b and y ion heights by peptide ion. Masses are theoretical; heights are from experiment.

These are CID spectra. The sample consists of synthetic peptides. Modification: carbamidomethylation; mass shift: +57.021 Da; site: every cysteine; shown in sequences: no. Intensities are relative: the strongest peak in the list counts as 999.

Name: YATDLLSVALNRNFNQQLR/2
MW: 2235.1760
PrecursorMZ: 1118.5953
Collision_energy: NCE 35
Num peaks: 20
416.262 10 y3
451.182 10 b4
544.320 20 y4
564.266 10 b5
658.363 20 y5
659.362 20 b12++
687.373 20 y11++
736.908 20 y12++
780.424 30 y13++
805.432 30 y6
836.966 10 y14++
893.508 999 y15++
919.474 70 y7
951.021 50 y16++
1001.545 20 y17++
1075.576 20 y8
1317.716 30 b12
1431.759 20 b13
1578.828 20 b14
1692.870 10 b15

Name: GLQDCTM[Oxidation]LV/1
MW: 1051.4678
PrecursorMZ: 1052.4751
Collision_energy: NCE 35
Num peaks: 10
378.206 30 y3
414.198 20 b4
479.253 50 y4
574.229 90 b5
639.284 100 y5
675.277 130 b6
754.311 100 y6
822.312 430 b7
882.370 240 y7
935.396 999 b8

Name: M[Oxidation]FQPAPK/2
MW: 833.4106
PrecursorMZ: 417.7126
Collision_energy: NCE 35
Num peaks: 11
147.113 50 y1
244.166 869 y2
295.111 509 b2
315.203 100 y3
412.255 999 y4
423.170 220 b3
520.222 30 b4
540.314 549 y5
591.260 390 b5
687.382 140 y6
688.312 130 b6

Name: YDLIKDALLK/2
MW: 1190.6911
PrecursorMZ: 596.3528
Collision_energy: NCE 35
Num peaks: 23
260.197 100 y2
279.098 260 b2
280.176 20 y5++
344.224 30 y6++
373.281 30 y3
374.697 20 b6++
392.182 440 b3
400.766 40 y7++
444.318 360 y4
457.308 999 y8++
505.266 100 b4
514.821 410 y9++
523.300 20 b9++
559.345 370 y5
633.361 30 b5
687.440 949 y6
748.388 240 b6
800.524 509 y7
819.425 50 b7
913.608 210 y8
932.509 210 b8
1028.635 50 y9
1045.593 220 b9

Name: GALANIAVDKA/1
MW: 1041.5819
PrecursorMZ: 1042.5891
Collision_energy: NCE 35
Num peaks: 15
313.187 34 b4
333.177 46 y3
427.230 138 b5
432.245 80 y4
503.282 448 y5
540.314 425 b6
611.351 494 b7
616.366 207 y6
710.420 930 b8
730.409 310 y7
801.446 195 y8
825.446 930 b9
914.531 138 y9
953.541 999 b10
985.568 11 y10